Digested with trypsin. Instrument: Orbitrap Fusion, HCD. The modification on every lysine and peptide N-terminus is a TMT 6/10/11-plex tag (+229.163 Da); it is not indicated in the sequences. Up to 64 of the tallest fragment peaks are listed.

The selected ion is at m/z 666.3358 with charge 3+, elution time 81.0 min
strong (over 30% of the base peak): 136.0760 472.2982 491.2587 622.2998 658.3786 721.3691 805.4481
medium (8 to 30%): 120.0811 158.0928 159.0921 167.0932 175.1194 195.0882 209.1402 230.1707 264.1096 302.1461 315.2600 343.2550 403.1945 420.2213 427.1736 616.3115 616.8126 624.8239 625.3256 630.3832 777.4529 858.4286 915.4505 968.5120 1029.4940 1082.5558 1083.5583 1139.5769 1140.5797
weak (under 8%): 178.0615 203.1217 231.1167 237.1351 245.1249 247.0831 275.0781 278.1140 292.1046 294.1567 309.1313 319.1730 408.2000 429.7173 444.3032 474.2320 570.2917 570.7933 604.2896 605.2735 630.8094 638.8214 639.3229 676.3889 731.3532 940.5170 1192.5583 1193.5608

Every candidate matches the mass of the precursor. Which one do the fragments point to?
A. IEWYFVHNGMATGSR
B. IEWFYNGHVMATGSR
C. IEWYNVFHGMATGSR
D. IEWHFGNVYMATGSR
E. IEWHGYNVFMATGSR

B
The number of matched b and y ions is 10 for A, 19 for B, 8 for C, 8 for D and 8 for E.

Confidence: very strong
Ion assignments: y6 (622.2998) | b2 (472.2982) | y7 (721.3691) | b3 (658.3786) | b4 (805.4481) | imm. Y (136.0760) | y5 (491.2587) | imm. F (120.0811) | whole tag (230.1707) | b7 isotope (1140.5797) | b7 (1139.5769) | b1 (343.2550) | b5 (968.5120) | y1 (175.1194) | a3 (630.3832) | a4 (777.4529) | y4 (420.2213) | GH-CO internal (167.0932) | GH internal (195.0882) | HV-CO internal (209.1402) | a1 (315.2600) | b6 isotope (1083.5583) | y9 (915.4505) | b6 (1082.5558) | y4-NH3 (403.1945) | imm. W (159.0921) | y10 (1029.4940) | y8 (858.4286) | y3-NH3 (302.1461) | y1-NH3 (158.0928) | a2 (444.3032) | HV internal (237.1351) | b8^2+ isotope (639.3229) | y3 (319.1730) | GHV internal (294.1567) | y2-NH3 (245.1249) | y8^2+ (429.7173) | NGH internal (309.1313) | b8^2+ (638.8214) | a5 (940.5170) | YN internal (278.1140) | y5-NH3 (474.2320) | y6-H2O (604.2896) | y11 isotope (1193.5608) | y6-NH3 (605.2735) | y11 (1192.5583) | VM internal (231.1167) | NGHV internal (408.2000) | VM-CO internal (203.1217)